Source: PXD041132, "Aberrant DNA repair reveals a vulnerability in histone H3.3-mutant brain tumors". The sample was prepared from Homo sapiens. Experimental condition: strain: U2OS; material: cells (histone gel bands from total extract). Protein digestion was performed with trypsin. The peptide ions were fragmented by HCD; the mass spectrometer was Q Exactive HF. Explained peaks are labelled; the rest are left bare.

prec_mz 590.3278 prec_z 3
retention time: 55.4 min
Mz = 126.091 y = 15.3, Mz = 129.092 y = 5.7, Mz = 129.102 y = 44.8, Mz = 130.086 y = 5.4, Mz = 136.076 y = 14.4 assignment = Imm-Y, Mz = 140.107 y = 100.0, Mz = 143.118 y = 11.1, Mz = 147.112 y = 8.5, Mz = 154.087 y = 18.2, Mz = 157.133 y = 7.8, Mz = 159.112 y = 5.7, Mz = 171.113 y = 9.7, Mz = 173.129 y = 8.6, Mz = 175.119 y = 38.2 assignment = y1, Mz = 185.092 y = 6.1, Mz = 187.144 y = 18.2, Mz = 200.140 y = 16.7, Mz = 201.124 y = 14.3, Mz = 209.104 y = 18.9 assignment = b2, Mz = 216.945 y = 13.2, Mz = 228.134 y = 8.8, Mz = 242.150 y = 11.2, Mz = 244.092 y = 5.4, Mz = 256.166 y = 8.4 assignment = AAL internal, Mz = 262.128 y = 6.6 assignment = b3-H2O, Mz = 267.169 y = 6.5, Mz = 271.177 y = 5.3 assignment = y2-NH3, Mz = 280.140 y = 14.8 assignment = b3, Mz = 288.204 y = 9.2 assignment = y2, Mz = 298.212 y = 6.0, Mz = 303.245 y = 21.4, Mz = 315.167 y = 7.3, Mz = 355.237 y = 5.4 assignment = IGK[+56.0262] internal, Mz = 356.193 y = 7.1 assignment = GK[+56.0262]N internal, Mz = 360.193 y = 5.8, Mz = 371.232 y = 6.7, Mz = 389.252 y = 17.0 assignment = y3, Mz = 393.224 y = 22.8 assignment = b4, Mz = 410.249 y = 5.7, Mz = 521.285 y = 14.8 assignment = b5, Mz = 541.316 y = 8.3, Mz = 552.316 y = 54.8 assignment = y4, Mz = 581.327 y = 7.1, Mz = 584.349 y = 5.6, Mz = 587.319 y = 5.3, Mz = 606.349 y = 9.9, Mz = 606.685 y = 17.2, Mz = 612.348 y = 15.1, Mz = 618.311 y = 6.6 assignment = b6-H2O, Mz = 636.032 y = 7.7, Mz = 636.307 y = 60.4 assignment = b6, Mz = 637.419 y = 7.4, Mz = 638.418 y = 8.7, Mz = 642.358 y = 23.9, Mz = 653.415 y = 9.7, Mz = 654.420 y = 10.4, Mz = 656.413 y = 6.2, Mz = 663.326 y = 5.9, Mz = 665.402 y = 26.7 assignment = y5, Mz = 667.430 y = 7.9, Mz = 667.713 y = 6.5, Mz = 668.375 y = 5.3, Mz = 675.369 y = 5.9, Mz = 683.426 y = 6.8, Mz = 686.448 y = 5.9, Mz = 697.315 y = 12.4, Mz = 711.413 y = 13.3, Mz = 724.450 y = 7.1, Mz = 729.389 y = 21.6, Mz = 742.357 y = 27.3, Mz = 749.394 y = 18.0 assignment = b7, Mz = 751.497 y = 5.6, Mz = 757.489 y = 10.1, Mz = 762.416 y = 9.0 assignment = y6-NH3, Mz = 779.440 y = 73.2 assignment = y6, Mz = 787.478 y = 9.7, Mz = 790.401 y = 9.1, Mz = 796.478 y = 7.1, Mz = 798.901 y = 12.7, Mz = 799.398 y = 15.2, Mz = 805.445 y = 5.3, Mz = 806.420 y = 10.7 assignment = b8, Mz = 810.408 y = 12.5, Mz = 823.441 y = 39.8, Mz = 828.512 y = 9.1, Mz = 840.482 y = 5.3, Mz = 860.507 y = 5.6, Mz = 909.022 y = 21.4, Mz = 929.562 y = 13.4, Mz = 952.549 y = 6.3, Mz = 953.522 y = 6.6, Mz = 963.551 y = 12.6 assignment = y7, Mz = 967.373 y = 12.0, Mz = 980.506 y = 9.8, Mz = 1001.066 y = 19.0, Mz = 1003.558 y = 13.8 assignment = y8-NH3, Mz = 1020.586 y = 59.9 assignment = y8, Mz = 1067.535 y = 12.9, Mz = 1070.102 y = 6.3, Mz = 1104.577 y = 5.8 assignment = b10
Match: HAALQDIGK[+56.0262]NIYTIR
Probability: 0.90
Theoretical neutral mass: 1767.9632 Da; Backbone bonds with an ion: 13 of 14; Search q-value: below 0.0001; Protein: RNA-binding protein NOB1 (NOB1, Q9ULX3); Residues: 17-31; Organism: Homo sapiens; Observed mass: 1767.962 Da; Stretches of unproven order: H1-A2